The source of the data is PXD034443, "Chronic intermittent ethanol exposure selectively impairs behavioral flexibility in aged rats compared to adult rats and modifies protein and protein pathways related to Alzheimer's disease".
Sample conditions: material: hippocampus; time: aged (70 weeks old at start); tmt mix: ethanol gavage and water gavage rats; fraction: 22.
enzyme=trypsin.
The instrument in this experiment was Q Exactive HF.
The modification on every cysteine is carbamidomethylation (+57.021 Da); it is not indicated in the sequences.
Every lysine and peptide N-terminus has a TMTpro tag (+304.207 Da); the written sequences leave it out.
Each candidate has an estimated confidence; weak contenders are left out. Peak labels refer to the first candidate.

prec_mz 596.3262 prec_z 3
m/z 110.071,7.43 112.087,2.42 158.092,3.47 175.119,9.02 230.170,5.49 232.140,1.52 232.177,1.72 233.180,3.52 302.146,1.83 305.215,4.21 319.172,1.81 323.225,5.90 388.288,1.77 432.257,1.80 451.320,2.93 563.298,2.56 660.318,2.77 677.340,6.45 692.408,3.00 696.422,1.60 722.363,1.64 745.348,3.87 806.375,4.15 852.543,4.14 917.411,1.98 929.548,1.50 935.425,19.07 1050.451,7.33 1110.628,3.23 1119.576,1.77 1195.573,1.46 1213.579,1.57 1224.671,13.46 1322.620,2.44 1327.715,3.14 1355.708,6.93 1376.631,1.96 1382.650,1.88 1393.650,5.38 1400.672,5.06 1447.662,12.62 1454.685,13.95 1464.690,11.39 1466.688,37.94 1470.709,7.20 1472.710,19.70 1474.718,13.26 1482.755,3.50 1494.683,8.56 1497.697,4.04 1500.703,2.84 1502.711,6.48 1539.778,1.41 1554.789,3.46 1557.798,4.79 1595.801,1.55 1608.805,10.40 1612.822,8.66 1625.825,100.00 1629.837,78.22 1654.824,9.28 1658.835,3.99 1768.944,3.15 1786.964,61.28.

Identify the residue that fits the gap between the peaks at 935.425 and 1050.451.
The difference is 115.026, which corresponds to aspartate (D), residue mass 115.027.

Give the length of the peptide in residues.
The peptide is 10 residues long.

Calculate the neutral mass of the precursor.
Result 1785.957 Da; calc: (m/z − 1.00728) × 3.

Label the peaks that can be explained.
175.119 = y1 +R, 232.140 = y2 +G, 319.172 = y3 +S, 432.257 = y4 +L, 563.298 = y5 +M, 677.340 = y6 +N, 806.375 = y7 +E, 935.425 = y8 +E, 1050.451 = y9 +D, 852.543 = b2 +KD, 1110.628 = b4 +EE, 1224.671 = b5 +N, 1355.708 = b6 +M, 158.092 = y1-NH3, 302.146 = y3-NH3, 660.318 = y6-NH3, 917.411 = y8-H2O, 1327.715 = a6, 1786.964 = precursor, 112.087 = immonium R-NH3, 305.215 = tag ion

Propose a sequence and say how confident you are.
1. KDEENMLSGR - high

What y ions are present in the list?
y1, y2, y3, y4, y5, y6, y7, y8 and y9.